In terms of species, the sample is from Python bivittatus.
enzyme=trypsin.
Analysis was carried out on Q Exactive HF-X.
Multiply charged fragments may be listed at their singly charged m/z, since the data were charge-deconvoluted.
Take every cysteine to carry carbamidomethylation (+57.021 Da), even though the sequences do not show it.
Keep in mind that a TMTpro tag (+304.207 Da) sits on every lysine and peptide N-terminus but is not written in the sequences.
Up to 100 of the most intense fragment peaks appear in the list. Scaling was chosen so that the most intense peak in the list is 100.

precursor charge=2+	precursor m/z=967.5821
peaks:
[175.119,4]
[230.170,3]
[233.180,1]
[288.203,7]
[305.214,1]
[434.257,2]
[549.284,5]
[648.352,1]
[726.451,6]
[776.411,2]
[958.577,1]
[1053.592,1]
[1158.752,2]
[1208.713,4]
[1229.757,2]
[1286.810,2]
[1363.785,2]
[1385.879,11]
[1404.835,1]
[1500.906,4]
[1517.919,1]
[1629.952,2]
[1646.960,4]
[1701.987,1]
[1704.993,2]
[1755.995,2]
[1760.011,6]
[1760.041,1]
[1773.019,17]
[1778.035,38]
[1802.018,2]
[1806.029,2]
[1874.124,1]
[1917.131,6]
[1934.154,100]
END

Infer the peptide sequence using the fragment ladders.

In neutral form, the 2+ precursor at m/z 967.5821 has a mass of 1933.150 Da.

Reading the y ions from the C-terminus, with water plus a proton (19.018) as the start:
y1 175.119: +156.101 = R
y2 288.203: +113.084 = L/I
y 726.451: +438.248 = a gap of unknown composition
y 1158.752: +432.301 = K(+304.21)
y 1286.810: +128.058 = Q
y 1385.879: +99.069 = V
y 1500.906: +115.027 = D
Remainder from the last y ion to MH+: 433.25 = E with the terminal +304.21

b ions read from the N-terminal end; the starting point is a proton (1.007):
b1 434.257: +433.250 = E with the terminal +304.21
b2 549.284: +115.027 = D
b3 648.352: +99.068 = V
b4 776.411: +128.059 = Q
b5 1208.713: +432.302 = K(+304.21)
b7 1404.835: +196.122 = a mass that would fit P + V
b8 1517.919: +113.084 = L/I
b9 1646.960: +129.041 = E
b10 1760.041: +113.081 = L/I
Last b -> MH+ - H2O (whole peptide): 156.11 = R

So far the sequence reads EDVQK(196.122 Da)LELR, with masses in place of the unread parts. Leu and Ile weigh the same, so both are written L.

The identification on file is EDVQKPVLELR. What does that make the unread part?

196.122: PV, 196.121 by calculation
Total: 1933.149 Da calculated, 1933.150 Da from the precursor.

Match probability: 0.99
Peak annotations:
- 175.119: y1
- 288.203: y2
- 305.214: intact tag
- 434.257: b1
- 549.284: b2
- 648.352: b3
- 726.451: y6
- 776.411: b4
- 958.577: prec-H2O++
- 1158.752: y7
- 1208.713: b5
- 1286.810: y8
- 1385.879: y9
- 1404.835: b7
- 1500.906: y10
- 1517.919: b8
- 1646.960: b9
- 1760.041: b10
- 1934.154: prec